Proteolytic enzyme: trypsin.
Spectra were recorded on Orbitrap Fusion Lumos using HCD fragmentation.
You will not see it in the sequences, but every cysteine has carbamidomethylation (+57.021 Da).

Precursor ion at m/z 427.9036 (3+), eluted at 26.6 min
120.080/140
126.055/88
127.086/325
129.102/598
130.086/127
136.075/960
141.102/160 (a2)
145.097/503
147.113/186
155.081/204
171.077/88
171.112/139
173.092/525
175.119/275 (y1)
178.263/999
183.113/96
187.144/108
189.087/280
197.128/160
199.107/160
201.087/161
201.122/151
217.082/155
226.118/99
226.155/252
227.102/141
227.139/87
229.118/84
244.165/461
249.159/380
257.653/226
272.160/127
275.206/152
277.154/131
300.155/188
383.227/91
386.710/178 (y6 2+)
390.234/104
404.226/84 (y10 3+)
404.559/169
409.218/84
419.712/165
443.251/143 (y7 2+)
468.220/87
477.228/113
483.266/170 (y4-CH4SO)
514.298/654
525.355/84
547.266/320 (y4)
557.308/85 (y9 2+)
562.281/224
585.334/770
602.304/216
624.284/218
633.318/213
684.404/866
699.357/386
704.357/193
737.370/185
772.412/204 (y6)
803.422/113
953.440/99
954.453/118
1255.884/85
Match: APEVLPKPQM(+15.99)R [0.90]
Modified residues: oxidation on M10; Precursor error: -1.7 ppm; Matched intensity: 11%; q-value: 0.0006; Measured neutral mass: 1280.689 Da
Probably co-isolated: YLAEVAAGDDKK (3+), giving y1 147.113, y2 275.206, b2 277.154, y3 390.234, y5 562.281, y6 633.318, y7 704.357, y8 803.422